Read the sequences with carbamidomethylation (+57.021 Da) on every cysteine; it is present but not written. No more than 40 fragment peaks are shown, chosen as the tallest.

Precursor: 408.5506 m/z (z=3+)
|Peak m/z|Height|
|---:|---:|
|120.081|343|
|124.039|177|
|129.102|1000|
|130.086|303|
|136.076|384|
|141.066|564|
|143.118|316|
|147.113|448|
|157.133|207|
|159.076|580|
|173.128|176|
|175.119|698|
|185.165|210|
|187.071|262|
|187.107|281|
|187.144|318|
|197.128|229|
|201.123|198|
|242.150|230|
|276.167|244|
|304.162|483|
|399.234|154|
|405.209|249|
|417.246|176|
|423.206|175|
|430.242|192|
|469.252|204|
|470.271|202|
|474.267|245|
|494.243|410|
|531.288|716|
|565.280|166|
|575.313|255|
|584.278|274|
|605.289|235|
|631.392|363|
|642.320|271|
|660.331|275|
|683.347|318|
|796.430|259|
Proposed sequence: GEGAILVDHQGK
Certainty: almost certain
Precursor error: -0.5 ppm
Explained intensity: 33%
Bond coverage: 6 of 11
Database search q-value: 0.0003
Order not shown by the fragments: G1-E2, G3-I5, H9-G11
Fragment assignments: {"147.113": "y1", "469.252": "y4", "584.278": "y5", "683.347": "y6", "796.430": "y7", "187.071": "b2", "129.102": "y1-H2O", "130.086": "y1-NH3", "187.107": "y2-NH3", "159.076": "a2", "242.150": "int. GAI"}

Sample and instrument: Proteins were subjected to digestion with trypsin. Mass spectrometer Orbitrap Fusion, fragmentation HCD.